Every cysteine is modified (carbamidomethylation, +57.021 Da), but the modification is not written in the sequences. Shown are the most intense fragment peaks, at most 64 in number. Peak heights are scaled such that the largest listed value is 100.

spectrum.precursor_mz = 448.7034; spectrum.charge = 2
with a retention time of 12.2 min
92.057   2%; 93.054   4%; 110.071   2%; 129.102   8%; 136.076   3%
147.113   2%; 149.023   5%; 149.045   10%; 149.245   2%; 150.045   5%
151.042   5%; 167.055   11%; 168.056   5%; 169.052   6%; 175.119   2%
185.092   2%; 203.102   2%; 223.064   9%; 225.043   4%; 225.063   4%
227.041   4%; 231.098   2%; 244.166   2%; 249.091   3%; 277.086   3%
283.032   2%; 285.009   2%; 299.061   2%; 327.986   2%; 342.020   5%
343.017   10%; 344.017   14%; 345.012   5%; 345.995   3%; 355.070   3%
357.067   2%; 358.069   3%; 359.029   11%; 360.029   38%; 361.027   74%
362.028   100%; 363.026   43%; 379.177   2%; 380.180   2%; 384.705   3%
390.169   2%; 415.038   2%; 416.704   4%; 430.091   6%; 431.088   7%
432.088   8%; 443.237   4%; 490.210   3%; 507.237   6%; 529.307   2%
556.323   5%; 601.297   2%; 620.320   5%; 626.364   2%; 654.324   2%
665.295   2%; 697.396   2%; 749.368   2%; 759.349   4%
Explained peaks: y1 +R at 175.119; y3 +M(+15.99)G at 379.177; y4 +Q at 507.237; y5 +L at 620.320; y6 +E at 749.368; b2 +M(+15.99)E at 277.086; b3 +L at 390.169; y4-CH4SO at 443.237; y4-NH3 at 490.210; y5-CH4SO at 556.323; a2 at 249.091; precursor-CH4SO++ at 416.704
Interpretation: M(+15.99)ELQM(+15.99)GR
Estimated confidence: strong, 90%
Chemical formula: C34H61N11O13S2
Error: +3.4 ppm
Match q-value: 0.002
Measured neutral mass: 895.392 Da

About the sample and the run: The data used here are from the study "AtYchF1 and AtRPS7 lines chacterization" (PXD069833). Species of origin: Arabidopsis thaliana. Label-free proteomics checks whether AtYchF1 (AT1G30580) and AtRPS7 (AT1G48830) overexpression lines of Arabidopsis express the target protein, at the level of specific peptides, compared with their respective knockdown mutant backgrounds. Sample details: material: whole seedlings; time: 11 days old. Protease: trypsin. Note that the data were acquired on Orbitrap Fusion Lumos with HCD fragmentation.